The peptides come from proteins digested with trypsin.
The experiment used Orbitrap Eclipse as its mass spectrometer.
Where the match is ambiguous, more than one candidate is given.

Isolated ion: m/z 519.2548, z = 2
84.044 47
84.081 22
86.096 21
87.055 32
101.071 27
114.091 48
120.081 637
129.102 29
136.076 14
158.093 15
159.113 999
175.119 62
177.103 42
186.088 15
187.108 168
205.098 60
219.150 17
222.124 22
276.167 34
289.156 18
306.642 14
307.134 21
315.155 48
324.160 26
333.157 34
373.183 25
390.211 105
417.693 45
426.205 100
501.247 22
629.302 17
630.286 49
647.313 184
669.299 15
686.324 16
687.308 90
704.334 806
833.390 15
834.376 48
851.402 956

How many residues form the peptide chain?
9 residues.

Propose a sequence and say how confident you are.
#1 SVFGQENTR	very strong

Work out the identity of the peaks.
84.044 is Imm-E-H2O, 87.055 is Imm-N, 101.071 is Imm-Q, 120.081 is Imm-F, 158.093 is y1-NH3, 159.113 is a2, 175.119 is y1, 177.103 is internal FG-CO, 186.088 is internal GQ, 187.108 is b2, 205.098 is internal FG, 276.167 is y2, 315.155 is y5-H2O++, 324.160 is y5++, 333.157 is internal FGQ, 390.211 is y3, 417.693 is y7-NH3++, 426.205 is y7++, 501.247 is b5-H2O, 629.302 is y5-H2O, 630.286 is b6-H2O, 647.313 is y5, 686.324 is y6-H2O, 687.308 is y6-NH3, 704.334 is y6, 833.390 is y7-H2O, 834.376 is y7-NH3, 851.402 is y7

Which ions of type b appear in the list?
b2.

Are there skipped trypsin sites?
Missed cleavages: none.

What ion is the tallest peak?
m/z 159.113 is due to a2, that is, the first 2 residues (SV), charge 1+, minus CO.